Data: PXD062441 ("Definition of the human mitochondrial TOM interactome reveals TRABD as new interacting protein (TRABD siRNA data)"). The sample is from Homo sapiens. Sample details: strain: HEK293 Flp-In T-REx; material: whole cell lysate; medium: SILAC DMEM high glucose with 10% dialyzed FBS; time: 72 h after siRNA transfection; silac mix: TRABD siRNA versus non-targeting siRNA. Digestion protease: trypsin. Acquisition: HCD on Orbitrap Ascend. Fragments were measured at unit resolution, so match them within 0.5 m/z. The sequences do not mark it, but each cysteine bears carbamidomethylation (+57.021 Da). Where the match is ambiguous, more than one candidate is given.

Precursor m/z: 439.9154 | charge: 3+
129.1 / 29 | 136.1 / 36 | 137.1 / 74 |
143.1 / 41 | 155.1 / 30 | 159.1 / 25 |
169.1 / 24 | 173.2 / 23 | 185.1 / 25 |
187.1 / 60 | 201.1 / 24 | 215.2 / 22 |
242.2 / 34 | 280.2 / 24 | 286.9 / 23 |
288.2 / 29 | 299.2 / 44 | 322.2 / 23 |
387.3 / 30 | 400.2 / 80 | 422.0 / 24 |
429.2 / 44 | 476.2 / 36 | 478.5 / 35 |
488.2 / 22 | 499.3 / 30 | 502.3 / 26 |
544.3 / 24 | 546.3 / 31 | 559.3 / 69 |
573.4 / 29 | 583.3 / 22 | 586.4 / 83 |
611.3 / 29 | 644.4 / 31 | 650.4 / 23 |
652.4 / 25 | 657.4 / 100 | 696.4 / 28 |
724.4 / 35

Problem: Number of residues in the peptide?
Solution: 13 residues.

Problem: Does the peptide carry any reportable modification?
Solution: Yes; a heavy SILAC label on K2 and a heavy SILAC label on K13.

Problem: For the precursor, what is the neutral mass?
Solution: A neutral mass of 1316.724 Da follows from (m/z − 1.00728) × 3.

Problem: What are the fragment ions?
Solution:
155.1 y1
242.2 y2
299.2 y3
400.2 y4
499.3 y5
586.4 y6
657.4 y7
137.1 y1-H2O
476.2 b4-NH3
322.2 b6-H2O^2
573.4 b12-H2O^2 or b5-NH3

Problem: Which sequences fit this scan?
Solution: QK[Label:13C(6)15N(2)]LDPAASVTGSK[Label:13C(6)15N(2)] - 99%

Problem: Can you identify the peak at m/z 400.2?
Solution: The ion y4 accounts for m/z 400.2: the last 4 residues (TGSK), charge 1+.